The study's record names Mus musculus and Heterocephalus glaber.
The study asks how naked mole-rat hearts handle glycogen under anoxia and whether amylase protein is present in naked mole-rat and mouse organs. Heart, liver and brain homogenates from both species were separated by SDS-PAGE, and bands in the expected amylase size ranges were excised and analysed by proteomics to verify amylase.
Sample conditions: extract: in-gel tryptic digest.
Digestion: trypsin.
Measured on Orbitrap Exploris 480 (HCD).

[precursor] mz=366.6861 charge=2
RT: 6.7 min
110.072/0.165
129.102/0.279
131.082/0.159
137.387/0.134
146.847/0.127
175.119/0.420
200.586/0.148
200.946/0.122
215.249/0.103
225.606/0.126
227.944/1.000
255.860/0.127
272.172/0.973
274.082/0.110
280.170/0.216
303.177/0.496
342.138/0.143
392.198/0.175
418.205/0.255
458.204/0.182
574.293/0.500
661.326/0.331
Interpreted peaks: y1 +R at 175.119, y2 +Q at 303.177, y3 +D at 418.205, y5 +GV at 574.293, y6 +S at 661.326, a2 at 131.082
Assignment: ASGVDQR
Confidence: 0.98
Formula: C28H49N11O12 | Matched intensity: 34% | Backbone bonds with an ion: 5 of 6 | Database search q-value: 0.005 | Organism: Mus musculus | Measured neutral mass: 731.358 Da